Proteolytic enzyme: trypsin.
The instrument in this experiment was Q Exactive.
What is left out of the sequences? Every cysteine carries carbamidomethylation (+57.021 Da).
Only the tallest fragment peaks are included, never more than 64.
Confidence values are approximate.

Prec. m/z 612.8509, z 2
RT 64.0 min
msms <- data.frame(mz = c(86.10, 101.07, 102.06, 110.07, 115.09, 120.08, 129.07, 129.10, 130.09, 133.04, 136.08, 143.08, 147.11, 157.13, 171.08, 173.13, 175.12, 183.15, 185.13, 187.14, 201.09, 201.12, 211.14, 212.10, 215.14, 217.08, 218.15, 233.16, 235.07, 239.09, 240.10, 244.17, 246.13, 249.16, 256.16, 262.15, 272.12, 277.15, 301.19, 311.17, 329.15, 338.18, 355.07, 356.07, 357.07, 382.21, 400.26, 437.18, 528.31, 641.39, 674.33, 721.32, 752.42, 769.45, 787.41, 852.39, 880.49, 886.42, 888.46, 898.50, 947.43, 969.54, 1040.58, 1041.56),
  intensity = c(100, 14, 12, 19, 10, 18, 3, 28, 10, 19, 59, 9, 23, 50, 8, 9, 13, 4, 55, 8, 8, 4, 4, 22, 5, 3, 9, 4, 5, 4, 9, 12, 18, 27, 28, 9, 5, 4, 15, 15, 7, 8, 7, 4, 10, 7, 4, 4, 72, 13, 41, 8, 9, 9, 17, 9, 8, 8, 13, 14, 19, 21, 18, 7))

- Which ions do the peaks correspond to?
  147.11 y1 +K, 218.15 y2 +A, 528.31 y5 +PNV, 641.39 y6 +L, 769.45 y7 +Q, 898.50 y8 +E, 969.54 y9 +A, 1040.58 y10 +A, 185.13 b2 +AL, 256.16 b3 +A, 129.10 y1-H2O, 130.09 y1-NH3, 201.12 y2-NH3, 752.42 y7-NH3, 880.49 y8-H2O, 157.13 a2, 115.09 AA-CO internal, 143.08 AA internal, 183.15 LP-CO internal, 201.09 AE internal, 211.14 LP internal, 212.10 PN internal, 272.12 AAE internal, 311.17 PNV internal, 329.15 AEQ internal, 382.21 PNVA internal, 86.10 immonium L/I, 101.07 immonium Q, 102.06 immonium E

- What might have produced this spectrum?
  ALAAEQLPNVAK
Estimated confidence: 0.99

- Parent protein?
  Vesicle transport protein USE1 (MEDL_27845, A0A8S3S6J3), residues 69 to 80; number of other genes with the same peptide: 1.